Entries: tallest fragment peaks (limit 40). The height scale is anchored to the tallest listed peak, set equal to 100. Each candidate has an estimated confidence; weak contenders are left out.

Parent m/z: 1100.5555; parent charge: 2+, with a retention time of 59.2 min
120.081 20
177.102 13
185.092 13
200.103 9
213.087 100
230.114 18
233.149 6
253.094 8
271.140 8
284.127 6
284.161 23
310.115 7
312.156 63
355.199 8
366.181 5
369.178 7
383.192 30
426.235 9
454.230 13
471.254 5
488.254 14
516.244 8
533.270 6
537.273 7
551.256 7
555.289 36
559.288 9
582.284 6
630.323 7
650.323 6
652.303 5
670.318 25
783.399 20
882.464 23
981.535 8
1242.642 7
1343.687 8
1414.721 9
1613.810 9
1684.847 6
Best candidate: GFPDVAAQATNFVVIDHGQTL
Match confidence: 99%
Modifications: none
Chemical formula: C99H150N26O31
Theoretical neutral mass: 2199.0960 Da
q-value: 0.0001
Measured neutral mass: 2199.096 Da
Order not shown by the fragments: G1-V5, A7-Q8, N11-F12, H17-Q19, T20-L21
Peak annotations: [(312.156, "internal-PDV"), (555.289, "y5"), (383.192, "internal-PDVA"), (670.318, "y6"), (882.464, "y8"), (783.399, "y7"), (120.081, "immonium F"), (177.102, "a2"), (454.230, "internal-PDVAA"), (1414.721, "y13"), (1613.810, "y15"), (981.535, "y9"), (516.244, "b5"), (1343.687, "y12"), (271.140, "internal-AAQ"), (537.273, "y5-H2O"), (1242.642, "y11"), (310.115, "internal-DHG"), (233.149, "y2"), (582.284, "internal-PDVAAQ"), (1684.847, "y16"), (652.303, "y6-H2O")]

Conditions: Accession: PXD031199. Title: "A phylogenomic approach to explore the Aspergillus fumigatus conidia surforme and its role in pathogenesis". Experimental condition: material: conidial surface peptides (trypsin shaving); medium: potato dextrose agar. Digestion enzyme: trypsin. What were the spectra measured on? Q Exactive HF.